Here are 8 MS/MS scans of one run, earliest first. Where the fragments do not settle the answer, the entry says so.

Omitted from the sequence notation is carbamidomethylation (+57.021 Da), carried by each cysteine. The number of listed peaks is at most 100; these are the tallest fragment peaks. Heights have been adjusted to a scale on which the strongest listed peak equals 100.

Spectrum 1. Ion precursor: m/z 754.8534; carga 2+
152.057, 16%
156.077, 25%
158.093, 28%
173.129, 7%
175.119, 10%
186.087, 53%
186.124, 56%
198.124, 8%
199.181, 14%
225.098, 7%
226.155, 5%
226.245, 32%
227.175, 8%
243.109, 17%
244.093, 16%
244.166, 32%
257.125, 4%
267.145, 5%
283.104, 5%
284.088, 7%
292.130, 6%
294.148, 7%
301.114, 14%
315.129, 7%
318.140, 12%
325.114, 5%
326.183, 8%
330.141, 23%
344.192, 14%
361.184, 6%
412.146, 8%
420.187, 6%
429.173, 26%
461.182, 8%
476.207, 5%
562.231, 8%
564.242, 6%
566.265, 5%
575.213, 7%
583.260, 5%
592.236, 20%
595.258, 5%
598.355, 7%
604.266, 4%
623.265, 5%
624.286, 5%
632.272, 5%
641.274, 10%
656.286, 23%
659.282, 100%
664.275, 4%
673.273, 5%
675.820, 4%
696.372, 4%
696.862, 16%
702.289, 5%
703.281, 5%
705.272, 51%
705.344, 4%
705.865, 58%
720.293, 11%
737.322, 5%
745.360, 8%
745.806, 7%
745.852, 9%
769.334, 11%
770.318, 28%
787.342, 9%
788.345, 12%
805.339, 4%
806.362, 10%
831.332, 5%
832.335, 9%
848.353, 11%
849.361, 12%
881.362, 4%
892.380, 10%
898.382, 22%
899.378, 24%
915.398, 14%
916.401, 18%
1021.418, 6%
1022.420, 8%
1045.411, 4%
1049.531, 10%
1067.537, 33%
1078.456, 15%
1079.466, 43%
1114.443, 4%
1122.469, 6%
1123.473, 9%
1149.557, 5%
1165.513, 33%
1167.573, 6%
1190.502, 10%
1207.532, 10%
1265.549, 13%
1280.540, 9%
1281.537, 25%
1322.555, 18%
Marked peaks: 226.155 is y2-H2O, 244.166 is y2, 326.183 is b4-H2O, 344.192 is b4, 583.260 is y11^2+, 598.355 is y6, 675.820 is y13^2+, 705.865 is p-H3PO4^2+, 745.852 is p-H2O^2+, 1067.537 is y11-H3PO4, 1165.513 is y11, 1167.573 is b13-H3PO4, 1265.549 is b13
Proposed peptides:
- SAGKPSSS(ph)EPSGLPK: 0.40
- SAGKPSS(ph)SEPSGLPK: 0.25
- SAGKPS(ph)SSEPSGLPK: 0.25
The site of the modification is ambiguous.

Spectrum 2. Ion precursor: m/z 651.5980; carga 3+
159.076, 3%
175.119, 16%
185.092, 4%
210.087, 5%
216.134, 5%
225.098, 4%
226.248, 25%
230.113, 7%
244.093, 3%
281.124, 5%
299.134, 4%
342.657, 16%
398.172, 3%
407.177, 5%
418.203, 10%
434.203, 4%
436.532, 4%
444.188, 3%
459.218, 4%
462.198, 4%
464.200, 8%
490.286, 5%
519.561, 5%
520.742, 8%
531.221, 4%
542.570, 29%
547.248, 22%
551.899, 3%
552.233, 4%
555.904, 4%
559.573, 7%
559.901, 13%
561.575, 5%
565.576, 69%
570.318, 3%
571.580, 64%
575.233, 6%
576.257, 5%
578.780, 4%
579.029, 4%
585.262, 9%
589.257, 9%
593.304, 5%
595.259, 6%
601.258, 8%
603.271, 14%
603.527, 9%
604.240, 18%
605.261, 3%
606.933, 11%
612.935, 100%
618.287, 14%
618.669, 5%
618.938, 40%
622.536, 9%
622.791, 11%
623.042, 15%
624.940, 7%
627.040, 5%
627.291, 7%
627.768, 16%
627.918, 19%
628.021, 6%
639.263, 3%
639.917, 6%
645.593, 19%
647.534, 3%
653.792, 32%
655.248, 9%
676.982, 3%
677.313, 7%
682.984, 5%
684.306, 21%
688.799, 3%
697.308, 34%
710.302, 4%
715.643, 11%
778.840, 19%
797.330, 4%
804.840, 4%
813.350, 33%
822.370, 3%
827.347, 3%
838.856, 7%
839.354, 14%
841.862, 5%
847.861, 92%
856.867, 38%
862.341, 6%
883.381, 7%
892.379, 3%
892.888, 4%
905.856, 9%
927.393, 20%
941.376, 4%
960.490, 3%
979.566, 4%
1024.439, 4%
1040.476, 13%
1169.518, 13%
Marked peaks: 175.119 is y1, 230.113 is b3, 299.134 is b4-H3PO4, 342.657 is y5^2+, 398.172 is y6-H2O^2+, 407.177 is y6^2+, 418.203 is y3, 462.198 is b5-H3PO4, 464.200 is y7^2+, 520.742 is y8^2+, 547.248 is y4, 575.233 is y13^3+, 576.257 is y9-H2O^2+, 585.262 is y9^2+, 604.240 is y14^3+, 618.938 is p-H3PO4^3+, 627.918 is y15^3+, 645.593 is p-H2O^3+, 653.792 is y10^2+, 684.306 is y5, 688.799 is y11-NH3^2+, 697.308 is y11^2+, 778.840 is y12^2+, 813.350 is y6, 856.867 is y14-H3PO4^2+, 862.341 is y13^2+, 892.379 is y15-H3PO4^2+, 892.888 is y15-H3PO4^2+ M+1, 905.856 is y14^2+, 927.393 is y7, 941.376 is y15^2+, 1040.476 is y8, 1169.518 is y9
Proposed peptides:
- AASS(ph)YSHEINEHENER: 0.98
Mods: phosphorylation on S4; Cleavages seen: 14 of 15; Residues the ladder does not order: N14-E15

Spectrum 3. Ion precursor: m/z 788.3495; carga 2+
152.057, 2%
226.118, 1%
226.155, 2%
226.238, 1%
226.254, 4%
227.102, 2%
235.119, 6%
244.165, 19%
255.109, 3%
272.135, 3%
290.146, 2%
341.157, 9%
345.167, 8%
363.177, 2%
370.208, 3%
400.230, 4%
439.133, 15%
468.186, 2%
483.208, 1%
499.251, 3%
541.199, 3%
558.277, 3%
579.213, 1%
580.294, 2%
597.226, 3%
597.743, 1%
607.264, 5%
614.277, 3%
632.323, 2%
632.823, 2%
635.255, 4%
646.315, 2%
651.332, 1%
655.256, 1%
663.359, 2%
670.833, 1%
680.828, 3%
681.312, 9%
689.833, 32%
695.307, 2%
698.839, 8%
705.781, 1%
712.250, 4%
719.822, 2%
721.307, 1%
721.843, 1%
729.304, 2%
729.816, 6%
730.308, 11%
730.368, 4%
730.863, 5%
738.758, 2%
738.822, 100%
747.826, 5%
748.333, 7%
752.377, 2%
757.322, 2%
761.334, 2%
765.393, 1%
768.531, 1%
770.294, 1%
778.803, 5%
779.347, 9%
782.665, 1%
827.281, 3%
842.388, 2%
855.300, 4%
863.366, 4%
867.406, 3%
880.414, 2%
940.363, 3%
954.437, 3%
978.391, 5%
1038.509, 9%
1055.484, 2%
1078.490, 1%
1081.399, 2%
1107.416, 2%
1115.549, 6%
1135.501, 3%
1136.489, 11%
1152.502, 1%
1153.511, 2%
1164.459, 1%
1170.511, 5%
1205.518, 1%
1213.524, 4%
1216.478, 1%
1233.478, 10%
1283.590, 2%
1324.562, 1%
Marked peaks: 235.119 is b2, 345.167 is b3-H2O, 363.177 is b3, 400.230 is y3, 558.277 is y10-H3PO4^2+, 607.264 is y10^2+, 663.359 is y6-H3PO4, 670.833 is y12-H3PO4^2+, 719.822 is y12^2+, 761.334 is y6, 779.347 is p-H2O^2+, 1078.490 is b10-H3PO4, 1115.549 is y10-H3PO4, 1213.524 is y10, 1324.562 is y11-NH3
Proposed peptides:
- HPQPPEEPPS(ph)PQR: 0.90
Mods: phosphorylation on S10; Cleavages seen: 5 of 12; Residues the ladder does not order: P4-E7, P8-S10, P11-R13

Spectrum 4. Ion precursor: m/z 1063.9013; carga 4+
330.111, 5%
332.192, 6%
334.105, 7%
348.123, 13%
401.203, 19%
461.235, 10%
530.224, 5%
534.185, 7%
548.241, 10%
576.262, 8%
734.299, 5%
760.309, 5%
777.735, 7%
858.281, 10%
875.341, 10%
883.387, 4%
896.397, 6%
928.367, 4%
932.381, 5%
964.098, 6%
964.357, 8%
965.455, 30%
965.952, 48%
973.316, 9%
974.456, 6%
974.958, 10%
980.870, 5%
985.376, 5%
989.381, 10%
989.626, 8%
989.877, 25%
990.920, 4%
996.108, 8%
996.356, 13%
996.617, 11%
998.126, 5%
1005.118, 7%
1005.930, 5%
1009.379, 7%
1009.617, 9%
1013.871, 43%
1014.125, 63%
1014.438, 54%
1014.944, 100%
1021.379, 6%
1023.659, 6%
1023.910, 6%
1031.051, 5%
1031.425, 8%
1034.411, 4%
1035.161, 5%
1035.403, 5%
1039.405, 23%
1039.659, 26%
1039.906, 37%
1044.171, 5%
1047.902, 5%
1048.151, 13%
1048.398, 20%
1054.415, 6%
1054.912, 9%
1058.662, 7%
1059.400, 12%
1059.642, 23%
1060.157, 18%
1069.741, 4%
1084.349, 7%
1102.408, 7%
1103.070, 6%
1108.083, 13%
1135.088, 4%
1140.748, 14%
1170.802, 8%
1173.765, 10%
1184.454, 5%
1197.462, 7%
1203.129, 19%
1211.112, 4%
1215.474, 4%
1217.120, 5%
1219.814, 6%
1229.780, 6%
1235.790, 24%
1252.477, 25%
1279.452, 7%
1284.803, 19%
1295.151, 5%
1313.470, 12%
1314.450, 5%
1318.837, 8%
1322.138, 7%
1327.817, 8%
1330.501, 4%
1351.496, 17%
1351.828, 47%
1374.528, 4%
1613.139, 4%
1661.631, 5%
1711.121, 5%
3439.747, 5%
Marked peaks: 330.111 is internal-AEM(ox)-H2O, 332.192 is y3, 334.105 is internal-EM(ox)G, 348.123 is internal-AEM(ox), 401.203 is b4, 461.235 is y4, 530.224 is b5-H2O, 548.241 is b5, 576.262 is y5, 734.299 is b7, 760.309 is y7-H3PO4, 858.281 is y7, 875.341 is y8-H3PO4, 973.316 is y8, 996.108 is y34^4+, 996.356 is y34^4+ M+1, 1013.871 is y35^4+, 1014.125 is y35^4+ M+1, 1039.405 is p-H3PO4^4+, 1039.659 is p-H3PO4^4+ M+1, 1039.906 is p-H3PO4^4+ M+2, 1047.902 is p-CH4SO^4+, 1048.151 is p-CH4SO^4+ M+1, 1048.398 is p-CH4SO^4+ M+2, 1059.400 is y27^3+, 1059.642 is p-NH3^4+, 1084.349 is y9-NH3, 1102.408 is y28^3+, 1140.748 is y29^3+, 1173.765 is y30^3+, 1235.790 is y32^3+, 1284.803 is y33^3+, 1313.470 is y11-H3PO4, 1327.817 is y34^3+, 1351.496 is y35^3+, 1351.828 is y35^3+ M+1, 1661.631 is y29-H3PO4^2+
Proposed peptides:
- SIAEM(ox)GEVDEDSESSAKEEEKTEEADT(ph)EQDS(ph)DDENAK: 0.30
- SIAEM(ox)GEVDEDSESS(ph)AKEEEKTEEADTEQDS(ph)DDENAK: 0.20
- SIAEM(ox)GEVDEDS(ph)ESSAKEEEKTEEADTEQDS(ph)DDENAK: 0.15
- SIAEM(ox)GEVDEDSES(ph)SAKEEEKTEEADTEQDS(ph)DDENAK: 0.15
The site of the modification is ambiguous.

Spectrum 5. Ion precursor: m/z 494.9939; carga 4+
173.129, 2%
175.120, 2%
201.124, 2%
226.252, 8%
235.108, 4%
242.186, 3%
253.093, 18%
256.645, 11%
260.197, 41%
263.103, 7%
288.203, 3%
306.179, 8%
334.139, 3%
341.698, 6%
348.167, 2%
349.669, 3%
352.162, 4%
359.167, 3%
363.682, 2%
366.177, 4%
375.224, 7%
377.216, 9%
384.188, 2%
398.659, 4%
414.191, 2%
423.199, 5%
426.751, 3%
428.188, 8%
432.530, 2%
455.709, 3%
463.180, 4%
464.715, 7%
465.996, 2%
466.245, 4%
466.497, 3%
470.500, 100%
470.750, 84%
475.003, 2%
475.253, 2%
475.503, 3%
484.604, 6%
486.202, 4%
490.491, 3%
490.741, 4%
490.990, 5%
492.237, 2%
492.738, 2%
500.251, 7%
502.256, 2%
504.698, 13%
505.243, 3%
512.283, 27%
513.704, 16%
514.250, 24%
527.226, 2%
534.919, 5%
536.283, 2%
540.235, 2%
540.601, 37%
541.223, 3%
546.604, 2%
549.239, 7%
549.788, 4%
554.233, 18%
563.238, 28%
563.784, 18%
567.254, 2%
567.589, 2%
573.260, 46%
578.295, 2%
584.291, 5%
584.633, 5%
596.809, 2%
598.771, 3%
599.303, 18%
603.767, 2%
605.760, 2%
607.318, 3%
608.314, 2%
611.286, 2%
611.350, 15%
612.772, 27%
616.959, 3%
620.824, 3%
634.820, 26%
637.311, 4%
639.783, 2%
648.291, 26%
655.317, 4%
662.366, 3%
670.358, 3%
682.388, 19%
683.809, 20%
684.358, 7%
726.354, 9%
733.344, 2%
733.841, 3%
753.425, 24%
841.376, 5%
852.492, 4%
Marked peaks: 173.129 is internal-TV-CO, 201.124 is internal-TV, 242.186 is y2-H2O, 253.093 is internal-HD, 256.645 is y4^2+, 260.197 is y2, 306.179 is y5^2+, 341.698 is y6^2+, 349.669 is b6-H3PO4^2+, 352.162 is internal-VHD, 359.167 is b3, 366.177 is internal-HDL, 375.224 is y3, 377.216 is y7^2+, 398.659 is b6^2+, 414.191 is b7-H3PO4^2+, 423.199 is internal-AVHD, 426.751 is y8^2+, 428.188 is b4-H3PO4, 432.530 is b11^3+, 463.180 is b7^2+, 464.715 is b8-H3PO4^2+, 470.500 is p-H3PO4^4+, 470.750 is p-H3PO4^4+ M+1, 484.604 is y13^3+, 490.491 is p-H2O^4+, 490.741 is p-NH3^4+, 490.990 is p-NH3^4+ M+1, 504.698 is b8-H2O^2+, 512.283 is y4, 513.704 is b8^2+, 514.250 is b9-H3PO4^2+, 534.919 is b14^3+, 554.233 is b9-H2O^2+, 563.238 is b9^2+, 563.784 is b10-H3PO4^2+, 573.260 is b15^3+, 599.303 is b11-H3PO4^2+, 603.767 is b10-H2O^2+, 611.350 is y5, 612.772 is b10^2+, 634.820 is b12-H3PO4^2+, 639.783 is b11-NH3^2+, 648.291 is b11^2+, 682.388 is y6, 683.809 is b12^2+, 684.358 is b13-H3PO4^2+, 733.344 is b13^2+, 733.841 is b13^2+ M+1, 753.425 is y7, 852.492 is y8
Proposed peptides:
- RSDS(ph)NRETVVAAVHDLK: 0.90
- RS(ph)DSNRETVVAAVHDLK: 0.10
The site of the modification is ambiguous.
Mods: phosphorylation on S4; Cleavages seen: 12 of 16; Residues the ladder does not order: R1-D3, N5-R6, L16-K17

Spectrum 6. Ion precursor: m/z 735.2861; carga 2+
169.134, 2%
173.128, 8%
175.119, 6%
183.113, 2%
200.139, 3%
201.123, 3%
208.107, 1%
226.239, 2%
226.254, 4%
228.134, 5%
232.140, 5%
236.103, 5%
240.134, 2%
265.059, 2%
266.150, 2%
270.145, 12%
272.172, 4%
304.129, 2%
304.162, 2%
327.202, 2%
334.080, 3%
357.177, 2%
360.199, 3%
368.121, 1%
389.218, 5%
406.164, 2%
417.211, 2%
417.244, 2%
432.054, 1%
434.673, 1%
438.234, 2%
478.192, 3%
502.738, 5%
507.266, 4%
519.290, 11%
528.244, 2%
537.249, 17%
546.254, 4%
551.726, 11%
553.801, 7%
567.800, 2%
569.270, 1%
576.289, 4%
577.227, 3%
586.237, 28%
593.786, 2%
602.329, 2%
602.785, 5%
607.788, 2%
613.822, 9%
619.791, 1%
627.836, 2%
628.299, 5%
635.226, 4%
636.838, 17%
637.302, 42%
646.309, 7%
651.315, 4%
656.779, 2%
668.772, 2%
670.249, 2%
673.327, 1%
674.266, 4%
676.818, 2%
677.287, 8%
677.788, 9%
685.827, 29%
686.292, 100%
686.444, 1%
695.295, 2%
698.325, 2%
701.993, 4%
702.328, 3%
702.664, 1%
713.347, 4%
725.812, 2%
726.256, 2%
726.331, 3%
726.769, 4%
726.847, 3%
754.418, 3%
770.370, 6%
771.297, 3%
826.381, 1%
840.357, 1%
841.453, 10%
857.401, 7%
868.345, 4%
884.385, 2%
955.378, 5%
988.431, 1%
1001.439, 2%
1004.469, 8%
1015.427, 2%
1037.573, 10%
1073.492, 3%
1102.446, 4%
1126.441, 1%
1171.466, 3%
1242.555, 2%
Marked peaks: 173.128 is a2, 175.119 is y1, 183.113 is b2-H2O, 201.123 is b2, 232.140 is y2, 270.145 is b3-H3PO4, 357.177 is y6-H3PO4^2+, 360.199 is y3, 368.121 is b3, 406.164 is y6^2+, 417.211 is b4-H3PO4, 434.673 is y7^2+, 478.192 is y8^2+, 502.738 is y9-H3PO4^2+, 507.266 is y4, 551.726 is y9^2+, 576.289 is y5-H3PO4, 586.237 is y10-H3PO4^2+, 635.226 is y10^2+, 674.266 is y5, 686.292 is p-H3PO4^2+, 698.325 is b7-H3PO4, 713.347 is y6-H3PO4, 726.769 is p-NH3^2+, 770.370 is y7-H3PO4, 857.401 is y8-H3PO4, 868.345 is y7, 955.378 is y8, 1004.469 is y9-H3PO4, 1102.446 is y9, 1171.466 is y10-H3PO4
Proposed peptides:
- SLS(ph)FSGHS(ph)FQGR: 0.99
Mods: phosphorylation on S3 and phosphorylation on S8; Cleavages seen: 10 of 11; Residues the ladder does not order: S1-L2

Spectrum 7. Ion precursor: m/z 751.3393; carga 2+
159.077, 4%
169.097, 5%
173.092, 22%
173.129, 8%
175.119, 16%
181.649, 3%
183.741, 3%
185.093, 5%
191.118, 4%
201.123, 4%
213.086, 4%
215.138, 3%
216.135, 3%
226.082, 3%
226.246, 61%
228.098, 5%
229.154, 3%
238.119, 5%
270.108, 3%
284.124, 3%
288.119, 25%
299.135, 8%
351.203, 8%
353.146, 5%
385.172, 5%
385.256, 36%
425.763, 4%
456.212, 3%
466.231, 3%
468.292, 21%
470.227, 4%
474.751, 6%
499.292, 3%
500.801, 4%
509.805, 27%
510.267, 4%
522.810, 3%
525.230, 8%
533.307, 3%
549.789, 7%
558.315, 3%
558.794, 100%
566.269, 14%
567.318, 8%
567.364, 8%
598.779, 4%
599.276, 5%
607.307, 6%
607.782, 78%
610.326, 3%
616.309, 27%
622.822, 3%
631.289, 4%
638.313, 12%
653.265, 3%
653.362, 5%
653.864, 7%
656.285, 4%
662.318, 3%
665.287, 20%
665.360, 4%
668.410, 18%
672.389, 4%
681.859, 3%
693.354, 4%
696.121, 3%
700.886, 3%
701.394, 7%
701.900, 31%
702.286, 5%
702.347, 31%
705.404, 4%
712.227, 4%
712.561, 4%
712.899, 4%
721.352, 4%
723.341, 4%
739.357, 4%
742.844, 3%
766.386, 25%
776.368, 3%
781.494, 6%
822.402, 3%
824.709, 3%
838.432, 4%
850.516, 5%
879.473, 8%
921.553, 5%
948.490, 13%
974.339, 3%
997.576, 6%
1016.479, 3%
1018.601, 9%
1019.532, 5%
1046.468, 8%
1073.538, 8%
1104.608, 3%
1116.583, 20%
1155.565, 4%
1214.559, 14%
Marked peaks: 169.097 is internal-PA, 173.092 is b2, 173.129 is internal-TV-CO, 175.119 is y1, 185.093 is internal-DP-CO, 201.123 is internal-TV, 213.086 is internal-DP, 215.138 is internal-LT, 270.108 is b3-H2O, 284.124 is internal-ADP, 288.119 is b3, 385.172 is b4, 385.256 is y3, 456.212 is b5, 468.292 is y4-H3PO4, 474.751 is y8-H3PO4^2+, 510.267 is y9-H3PO4^2+, 525.230 is b6-H3PO4, 558.794 is y10-H3PO4^2+, 566.269 is y4, 567.364 is y5-H3PO4, 598.779 is y10-H2O^2+, 599.276 is y10-H2O^2+ M+1, 607.782 is y10^2+, 616.309 is y11-H3PO4^2+, 638.313 is b7-H3PO4, 656.285 is y11-H2O^2+, 668.410 is y6-H3PO4, 702.347 is p-H3PO4^2+, 739.357 is b8-H3PO4, 766.386 is y6, 781.494 is y7-H3PO4, 838.432 is b9-H3PO4, 879.473 is y7, 948.490 is y8-H3PO4, 1019.532 is y9-H3PO4, 1046.468 is y8, 1116.583 is y10-H3PO4, 1214.559 is y10
Proposed peptides:
- TADPAS(ph)LTVT(ph)PIR: 0.99
Mods: phosphorylation on S6 and phosphorylation on T10; Cleavages seen: 9 of 12; Residues the ladder does not order: T1-A2, T8-V9, P11-I12

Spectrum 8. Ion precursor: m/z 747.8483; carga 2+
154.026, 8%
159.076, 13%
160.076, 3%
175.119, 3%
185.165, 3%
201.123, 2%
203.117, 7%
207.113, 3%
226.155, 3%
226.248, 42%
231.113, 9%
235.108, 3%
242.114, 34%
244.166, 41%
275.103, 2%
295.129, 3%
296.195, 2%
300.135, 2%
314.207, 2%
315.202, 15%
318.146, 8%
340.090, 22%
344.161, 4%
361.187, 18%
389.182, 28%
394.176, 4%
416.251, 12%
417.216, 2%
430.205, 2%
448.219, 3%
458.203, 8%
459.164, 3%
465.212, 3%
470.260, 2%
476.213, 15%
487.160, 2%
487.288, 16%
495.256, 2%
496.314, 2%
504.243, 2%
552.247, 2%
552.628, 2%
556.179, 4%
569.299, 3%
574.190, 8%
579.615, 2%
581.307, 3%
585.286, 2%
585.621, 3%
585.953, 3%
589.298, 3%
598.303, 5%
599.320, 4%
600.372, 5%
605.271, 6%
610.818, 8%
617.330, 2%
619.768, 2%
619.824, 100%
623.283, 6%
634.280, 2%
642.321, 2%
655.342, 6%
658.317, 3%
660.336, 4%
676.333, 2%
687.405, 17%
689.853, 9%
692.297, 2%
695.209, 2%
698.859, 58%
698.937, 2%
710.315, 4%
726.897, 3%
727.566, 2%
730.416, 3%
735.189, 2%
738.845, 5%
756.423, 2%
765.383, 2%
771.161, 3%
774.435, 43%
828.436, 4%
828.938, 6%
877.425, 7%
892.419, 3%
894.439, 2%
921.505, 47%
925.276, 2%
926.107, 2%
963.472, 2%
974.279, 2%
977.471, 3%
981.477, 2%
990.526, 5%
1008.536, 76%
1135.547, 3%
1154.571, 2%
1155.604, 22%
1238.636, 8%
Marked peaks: 159.076 is b2, 201.123 is internal-SI, 207.113 is internal-FS-CO, 226.155 is y2-H2O, 235.108 is internal-FS, 242.114 is b3-H3PO4, 244.166 is y2, 315.202 is y3, 340.090 is b3, 389.182 is b4-H3PO4, 416.251 is y4, 459.164 is a4, 470.260 is y5-NH3, 476.213 is b5-H3PO4, 487.160 is b4, 487.288 is y5, 556.179 is b5-H2O, 569.299 is y11-H2O^2+, 574.190 is b5, 600.372 is y6, 619.824 is y12-H3PO4^2+, 623.283 is b6-H3PO4, 655.342 is y13-H3PO4^2+, 687.405 is y7, 698.859 is p-H3PO4^2+, 710.315 is b7-H3PO4, 738.845 is p-H2O^2+, 756.423 is y8-H2O, 774.435 is y8, 921.505 is y9, 981.477 is b10-H3PO4, 990.526 is y10-H2O, 1008.536 is y10, 1155.604 is y11, 1238.636 is y12-H3PO4
Proposed peptides:
- SAT(ph)FSFSSIATAPK: 0.99
Mods: phosphorylation on T3; Cleavages seen: 11 of 13; Residues the ladder does not order: S1-A2, P13-K14

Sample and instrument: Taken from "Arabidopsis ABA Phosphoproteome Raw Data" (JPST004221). The sample comes from Arabidopsis thaliana. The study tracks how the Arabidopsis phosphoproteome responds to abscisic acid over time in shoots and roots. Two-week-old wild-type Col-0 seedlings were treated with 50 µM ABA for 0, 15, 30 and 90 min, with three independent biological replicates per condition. Phosphopeptides enriched by HAMMOC (hydroxy acid-modified metal oxide chromatography); label-free quantification by data-dependent acquisition on a Q Exactive. Conditions of this sample: strain: Col-0; genotype: wild type; material: root; treatment: abscisic acid (ABA); dose: 50 µM; time: 0 min; extract: phosphopeptide enrichment (HAMMOC). The protease here was trypsin. Measured on Q Exactive (HCD).